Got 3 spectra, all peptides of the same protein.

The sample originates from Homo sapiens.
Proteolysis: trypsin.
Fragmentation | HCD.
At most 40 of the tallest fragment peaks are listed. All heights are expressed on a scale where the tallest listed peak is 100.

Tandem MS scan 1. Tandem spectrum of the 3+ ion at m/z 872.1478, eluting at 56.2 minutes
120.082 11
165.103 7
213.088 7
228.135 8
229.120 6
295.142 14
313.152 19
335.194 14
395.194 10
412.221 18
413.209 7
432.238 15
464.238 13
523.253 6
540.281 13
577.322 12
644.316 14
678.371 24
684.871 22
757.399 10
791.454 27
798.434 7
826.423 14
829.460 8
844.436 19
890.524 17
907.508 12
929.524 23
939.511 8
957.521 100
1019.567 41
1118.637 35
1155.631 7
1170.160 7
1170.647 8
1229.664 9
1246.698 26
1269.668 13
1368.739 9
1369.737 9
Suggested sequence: RFQPDLSLPTNVQVEVITIESTK, 99%
Explained peaks:
120.082 11 immonium F
165.103 7 ?
213.088 7 int. PD
228.135 8 int. VQ
229.120 6 int. DL
295.142 14 int. PTN-H2O
313.152 19 int. PTN
335.194 14 y3
395.194 10 ?
412.221 18 int. PTNV
413.209 7 int. PDLS
432.238 15 b3
464.238 13 y4
523.253 6 ?
540.281 13 int. PTNVQ
577.322 12 y5
644.316 14 b5
678.371 24 y6
684.871 22 b12++
757.399 10 b6
791.454 27 y7
798.434 7 b14++
826.423 14 b7-H2O
829.460 8 y15++
844.436 19 b7
890.524 17 y8
907.508 12 ?
929.524 23 y17++
939.511 8 b8-H2O
957.521 100 b8
1019.567 41 y9
1118.637 35 y10
1155.631 7 b10
1170.160 7 ?
1170.647 8 ?
1229.664 9 y22++
1246.698 26 y11
1269.668 13 b11
1368.739 9 b12
1369.737 9 b12 isotope

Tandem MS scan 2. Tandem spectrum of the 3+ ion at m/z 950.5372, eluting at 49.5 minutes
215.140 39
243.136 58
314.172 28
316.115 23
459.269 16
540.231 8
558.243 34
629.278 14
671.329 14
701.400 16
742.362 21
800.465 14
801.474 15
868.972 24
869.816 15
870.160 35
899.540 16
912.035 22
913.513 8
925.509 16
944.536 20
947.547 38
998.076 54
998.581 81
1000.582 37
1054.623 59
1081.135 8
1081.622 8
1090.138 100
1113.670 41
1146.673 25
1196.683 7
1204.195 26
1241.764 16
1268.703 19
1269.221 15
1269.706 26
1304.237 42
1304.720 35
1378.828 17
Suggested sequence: LEAEDIALTATSQKHKLTVVLEAVNR, 99%
Explained peaks:
215.140 39 a2
243.136 58 b2
314.172 28 b3
316.115 23 int. AED
459.269 16 y4
540.231 8 b5-H2O
558.243 34 b5
629.278 14 ?
671.329 14 b6
701.400 16 y6
742.362 21 b7
800.465 14 y7
801.474 15 ?
868.972 24 b16++
869.816 15 ?
870.160 35 ?
899.540 16 y8
912.035 22 y16++
913.513 8 ?
925.509 16 b17++
944.536 20 prec-H2O+++
947.547 38 y17++
998.076 54 y18++
998.581 81 y18++ isotope
1000.582 37 y9
1054.623 59 y19++
1081.135 8 y20-H2O++
1081.622 8 y20-NH3++
1090.138 100 y20++
1113.670 41 y10
1146.673 25 y21++
1196.683 7 ?
1204.195 26 y22++
1241.764 16 y11
1268.703 19 y23++
1269.221 15 ?
1269.706 26 ?
1304.237 42 y24++
1304.720 35 ?
1378.828 17 y12

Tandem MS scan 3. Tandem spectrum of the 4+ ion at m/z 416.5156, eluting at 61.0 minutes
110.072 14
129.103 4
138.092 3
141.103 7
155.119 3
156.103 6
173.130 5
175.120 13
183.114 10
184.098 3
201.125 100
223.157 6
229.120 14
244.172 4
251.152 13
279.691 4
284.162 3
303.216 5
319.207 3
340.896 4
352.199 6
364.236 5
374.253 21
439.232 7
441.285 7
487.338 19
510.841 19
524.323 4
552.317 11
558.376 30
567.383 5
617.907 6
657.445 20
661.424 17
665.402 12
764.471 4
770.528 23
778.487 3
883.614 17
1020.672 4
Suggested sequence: DLLSTLHLLVALAKR, 99%
Explained peaks:
110.072 14 immonium H
129.103 4 ?
138.092 3 ?
141.103 7 ?
155.119 3 ?
156.103 6 ?
173.130 5 ?
175.120 13 y1
183.114 10 ?
184.098 3 ?
201.125 100 a2
223.157 6 int. LH-CO
229.120 14 b2
244.172 4 y4++
251.152 13 int. LH
279.691 4 y5++
284.162 3 ?
303.216 5 y2
319.207 3 ?
340.896 4 y9+++
352.199 6 int. TLH
364.236 5 int. LHL
374.253 21 y3
439.232 7 int. STLH
441.285 7 y12+++
487.338 19 y4
510.841 19 y9++
524.323 4 ?
552.317 11 ?
558.376 30 y5
567.383 5 y10++
617.907 6 y11++
657.445 20 y6
661.424 17 y12++
665.402 12 ?
764.471 4 ?
770.528 23 y7
778.487 3 ?
883.614 17 y8
1020.672 4 y9

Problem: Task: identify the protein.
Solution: Gamma-parvin (PARVG, Q9HBI0).

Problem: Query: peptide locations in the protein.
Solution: LEAEDIALTATSQKHKLTVVLEAVNR (90-115), DLLSTLHLLVALAKR (135-149), RFQPDLSLPTNVQVEVITIESTK (149-171).

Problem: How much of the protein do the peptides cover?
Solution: Coverage: 63 of 331 residues, 19%.